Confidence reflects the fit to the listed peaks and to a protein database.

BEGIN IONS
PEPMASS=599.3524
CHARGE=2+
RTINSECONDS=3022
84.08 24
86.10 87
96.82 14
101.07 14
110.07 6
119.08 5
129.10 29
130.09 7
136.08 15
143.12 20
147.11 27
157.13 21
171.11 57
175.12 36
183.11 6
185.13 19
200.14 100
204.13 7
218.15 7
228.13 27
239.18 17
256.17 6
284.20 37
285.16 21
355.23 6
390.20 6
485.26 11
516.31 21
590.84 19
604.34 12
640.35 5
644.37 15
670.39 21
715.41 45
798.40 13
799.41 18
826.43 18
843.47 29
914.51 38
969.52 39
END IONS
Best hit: VALAQAQGQLAK
Probability: 99%
Alternatives: none in contention
Modifications: none
Elemental formula: C52H92N16O16
Monoisotopic mass: 1196.6877 Da
Precursor mass error: +2.1 ppm
Cleavages seen: 8 of 11
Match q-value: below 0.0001
From protein: Multidrug resistance protein MdtA (mdtA, Q8X7J5)
Residues: 125-136
Observed mass: 1196.690 Da
Residues the ladder does not order: V1-A2, G8-L10
Peak annotations:
imm(K-17): 84.08
imm(L/I): 86.10
imm(Q): 101.07
y(1)-18: 129.10
y(1)-17: 130.09
a(2): 143.12
y(1): 147.11
AL-28 internal: 157.13
b(2): 171.11
AL internal: 185.13
y(2)-18: 200.14
y(2): 218.15
ALA internal: 256.17
b(3): 284.20
b(4): 355.23
y(5): 516.31
parent-17(2+): 590.84
y(6): 644.37
y(7): 715.41
y(8)-17: 826.43
y(8): 843.47
y(9): 914.51

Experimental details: The sample originates from Escherichia coli. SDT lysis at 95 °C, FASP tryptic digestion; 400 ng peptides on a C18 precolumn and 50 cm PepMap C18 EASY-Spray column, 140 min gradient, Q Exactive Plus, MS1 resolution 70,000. Experimental condition: strain: K-12; material: cell pellet; medium: M9 minimal medium with glucose. Proteolysis: trypsin. Spectra were acquired by HCD fragmentation; the instrument was Q Exactive Plus.